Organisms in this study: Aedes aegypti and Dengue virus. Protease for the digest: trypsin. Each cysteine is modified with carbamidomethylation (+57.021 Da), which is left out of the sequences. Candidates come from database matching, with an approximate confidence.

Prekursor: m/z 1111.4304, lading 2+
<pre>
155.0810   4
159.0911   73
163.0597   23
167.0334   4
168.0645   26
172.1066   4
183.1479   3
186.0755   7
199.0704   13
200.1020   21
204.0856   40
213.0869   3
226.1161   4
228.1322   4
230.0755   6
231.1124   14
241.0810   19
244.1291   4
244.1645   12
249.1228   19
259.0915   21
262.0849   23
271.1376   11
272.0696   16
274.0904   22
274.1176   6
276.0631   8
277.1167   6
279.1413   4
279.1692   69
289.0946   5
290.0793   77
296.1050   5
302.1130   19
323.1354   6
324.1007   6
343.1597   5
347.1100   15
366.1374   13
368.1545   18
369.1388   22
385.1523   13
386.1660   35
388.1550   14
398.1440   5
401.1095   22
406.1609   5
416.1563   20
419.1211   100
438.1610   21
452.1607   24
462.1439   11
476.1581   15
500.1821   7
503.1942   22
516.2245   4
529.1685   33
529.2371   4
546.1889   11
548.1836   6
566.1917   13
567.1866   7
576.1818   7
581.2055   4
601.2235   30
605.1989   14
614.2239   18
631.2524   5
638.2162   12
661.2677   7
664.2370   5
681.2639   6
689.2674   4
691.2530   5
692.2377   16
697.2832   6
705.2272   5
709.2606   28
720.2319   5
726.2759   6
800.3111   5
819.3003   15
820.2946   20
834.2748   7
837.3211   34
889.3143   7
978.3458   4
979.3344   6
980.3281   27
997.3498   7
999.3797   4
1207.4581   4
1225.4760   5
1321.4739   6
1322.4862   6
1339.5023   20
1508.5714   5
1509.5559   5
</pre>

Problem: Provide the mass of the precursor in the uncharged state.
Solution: With 1.00728 as the proton mass, (m/z − 1.00728) × 2 = 2220.846 Da.

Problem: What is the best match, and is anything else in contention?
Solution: QAADCYQCLNDWCEEFL
P(correct): 0.99

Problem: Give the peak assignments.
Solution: y2 at 279.1692 | y5 at 697.2832 | b2 at 200.1020 | b3 at 271.1376 | b4 at 386.1660 | b5 at 546.1889 | b6 at 709.2606 | b7 at 837.3211 | b8 at 997.3498 | b11 at 1339.5023 | b4-18 at 368.1545 | b4-17 at 369.1388 | b5-17 at 529.1685 | b6-18 at 691.2530 | b6-17 at 692.2377 | b7-18 at 819.3003 | b7-17 at 820.2946 | b8-18 at 979.3344 | b8-17 at 980.3281 | b10-17 at 1207.4581 | b11-18 at 1321.4739 | b11-17 at 1322.4862 | b12-17 at 1508.5714 | a2 at 172.1066 | a6 at 681.2639 | internal-LND at 343.1597 | internal-CEE-18 at 401.1095 | internal-EEF at 406.1609 | internal-NDW at 416.1563 | internal-CEE at 419.1211 | internal-CYQ at 452.1607 | internal-DWC at 462.1439 | internal-WCE at 476.1581 | internal-CLND at 503.1942 | internal-QCLN at 516.2245 | internal-LNDW at 529.2371 | internal-CEEF at 566.1917 | internal-DCYQ at 567.1866 | internal-NDWC at 576.1818 | internal-WCEE at 605.1989 | W immonium at 159.0911

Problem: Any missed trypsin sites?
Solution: It has none.